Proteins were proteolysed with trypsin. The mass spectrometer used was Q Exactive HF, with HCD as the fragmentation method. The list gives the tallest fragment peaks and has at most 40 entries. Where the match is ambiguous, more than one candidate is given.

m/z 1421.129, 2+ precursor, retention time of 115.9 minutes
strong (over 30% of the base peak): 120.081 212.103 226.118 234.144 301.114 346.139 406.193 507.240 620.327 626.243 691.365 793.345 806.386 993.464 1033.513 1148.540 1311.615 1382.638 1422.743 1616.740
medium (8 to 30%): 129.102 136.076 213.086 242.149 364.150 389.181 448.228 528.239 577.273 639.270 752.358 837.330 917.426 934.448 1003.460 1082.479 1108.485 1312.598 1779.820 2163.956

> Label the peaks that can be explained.
234.144 y2+ +SK
406.193 y4+ +GD
507.240 y5+ +T
620.327 y6+ +I
691.365 y7+ +A
806.386 y8+ +D
934.448 y9+ +Q
1033.513 y10+ +V
1148.540 y11+ +D
1311.615 y12+ +Y
1382.638 y13+ +A
1616.740 y15+ +SF
1779.820 y16+ +Y
364.150 b3+ +FSE
626.243 b5+ +FD
837.330 b7+ +PN
129.102 y1-H2O+
917.426 y9-NH3+
346.139 b3-H2O+
212.103 internal PN
213.086 internal DP
226.118 internal PQ
389.181 internal PQY
120.081 immonium F
136.076 immonium Y

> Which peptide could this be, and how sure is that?
1. FSEFDPNPQYSFAYDVQDAITGDSK (0.99)

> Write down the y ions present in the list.
y2, y4, y5, y6, y7, y8, y9, y10, y11, y12, y13, y15 and y16.

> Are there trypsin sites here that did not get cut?
No site was missed.

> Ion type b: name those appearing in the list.
b3, b5 and b7.

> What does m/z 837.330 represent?
Identity of m/z 837.330: b7+ - the first 7 residues (FSEFDPN), charge 1+.